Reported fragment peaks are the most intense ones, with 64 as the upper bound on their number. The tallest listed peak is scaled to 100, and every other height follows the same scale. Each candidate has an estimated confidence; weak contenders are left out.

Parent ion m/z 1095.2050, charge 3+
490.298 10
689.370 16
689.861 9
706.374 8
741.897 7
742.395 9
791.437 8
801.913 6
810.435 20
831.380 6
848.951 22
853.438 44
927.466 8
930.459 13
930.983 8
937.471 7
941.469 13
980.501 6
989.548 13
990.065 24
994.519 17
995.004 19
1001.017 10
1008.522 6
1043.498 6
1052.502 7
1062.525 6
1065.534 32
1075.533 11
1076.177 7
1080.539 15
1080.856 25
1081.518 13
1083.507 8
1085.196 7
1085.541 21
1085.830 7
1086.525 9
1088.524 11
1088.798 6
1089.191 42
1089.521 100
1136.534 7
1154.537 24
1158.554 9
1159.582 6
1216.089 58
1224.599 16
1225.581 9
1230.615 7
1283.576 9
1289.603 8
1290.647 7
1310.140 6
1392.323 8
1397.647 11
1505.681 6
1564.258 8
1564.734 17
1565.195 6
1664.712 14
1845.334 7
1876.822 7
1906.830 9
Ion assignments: 490.298 (y4), 689.370 (b12²⁺), 706.374 (y6), 801.913 (b14-NH3²⁺), 810.435 (b14²⁺), 853.438 (y7), 927.466 (b16²⁺), 1001.017 (b17²⁺), 1065.534 (b18²⁺), 1085.541 (b19-NH3²⁺), 1089.191 (p-H2O³⁺), 1089.521 (p-NH3³⁺), 1136.534 (y10-H2O), 1154.537 (y10), 1158.554 (b20²⁺), 1216.089 (b21²⁺), 1283.576 (y11), 1289.603 (b22²⁺), 1397.647 (b24²⁺), 1564.258 (y27²⁺), 1664.712 (y14)
First choice: RALSSQHQARIEIESFFEGEDFSETLTR
Chance of being right: 90%
Elemental formula: C142H219N41O49
Calculated monoisotopic mass: 3282.5905 Da
Mass error: +0.8 ppm
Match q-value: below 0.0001
Measured neutral mass: 3282.593 Da
Order taken from the database: A2-E12, I13-E14, S15-F16, G19-E20, S23-E24, T25-R28

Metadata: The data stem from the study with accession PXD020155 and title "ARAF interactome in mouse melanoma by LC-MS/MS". The sample comes from Mus musculus. Experimental condition: strain: NRAS-mutated mouse melanoma cells; material: cultured melanoma cells; medium: HAM F-12 with 10% fetal bovine serum; extract: anti-ARAF immunoprecipitation, on-bead tryptic digest. Digestion enzyme: trypsin. The spectra come from Q Exactive HF-X, and fragmentation was by HCD.